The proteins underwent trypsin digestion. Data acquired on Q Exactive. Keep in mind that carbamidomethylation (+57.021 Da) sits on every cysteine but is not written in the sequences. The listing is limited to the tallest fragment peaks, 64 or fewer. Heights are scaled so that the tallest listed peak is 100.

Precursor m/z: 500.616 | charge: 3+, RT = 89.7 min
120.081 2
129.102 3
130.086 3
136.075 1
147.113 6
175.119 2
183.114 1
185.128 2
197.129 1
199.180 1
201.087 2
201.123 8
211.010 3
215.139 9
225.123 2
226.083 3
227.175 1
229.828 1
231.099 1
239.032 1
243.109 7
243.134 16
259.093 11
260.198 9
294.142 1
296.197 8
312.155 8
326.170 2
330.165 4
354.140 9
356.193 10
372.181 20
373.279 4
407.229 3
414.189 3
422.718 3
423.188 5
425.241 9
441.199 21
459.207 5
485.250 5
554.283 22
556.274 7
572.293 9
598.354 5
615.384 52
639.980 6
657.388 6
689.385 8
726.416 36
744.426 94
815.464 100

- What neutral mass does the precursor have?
  First m/z − 1.00728, then × 3: 1498.826 Da.

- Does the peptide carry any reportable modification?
  Modifications to report: none.

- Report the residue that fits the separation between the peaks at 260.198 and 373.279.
  Spacing 113.081 -> leucine or isoleucine (L/I), residue mass 113.084.

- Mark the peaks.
  147.113 is y(1) +K; 260.198 is y(2) +L; 373.279 is y(3) +L; 615.384 is y(5) +NQ; 744.426 is y(6) +E; 815.464 is y(7) +A; 243.134 is b(2) +LE; 372.181 is b(3) +E; 572.293 is b(5) +LS; 129.102 is y(1)-H2O; 130.086 is y(1)-NH3; 598.354 is y(5)-NH3; 726.416 is y(6)-H2O; 225.123 is b(2)-H2O; 554.283 is b(5)-H2O; 215.139 is a(2); 183.114 is int. LS-H2O; 185.128 is int. LA; 199.180 is int. LL-CO; 201.087 is int. AE; 201.123 is int. LS; 227.175 is int. LL; 231.099 is int. EE-CO; 243.109 is int. NQ; 259.093 is int. EE; 312.155 is int. ELS-H2O; 330.165 is int. ELS; 356.193 is int. NQL; 459.207 is int. EELS

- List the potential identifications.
  LEELSLAENQLLK (confidence 95%)

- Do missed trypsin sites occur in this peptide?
  No.

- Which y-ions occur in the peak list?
  y1, y2, y3, y5, y6 and y7.

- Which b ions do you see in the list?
  b2, b3 and b5.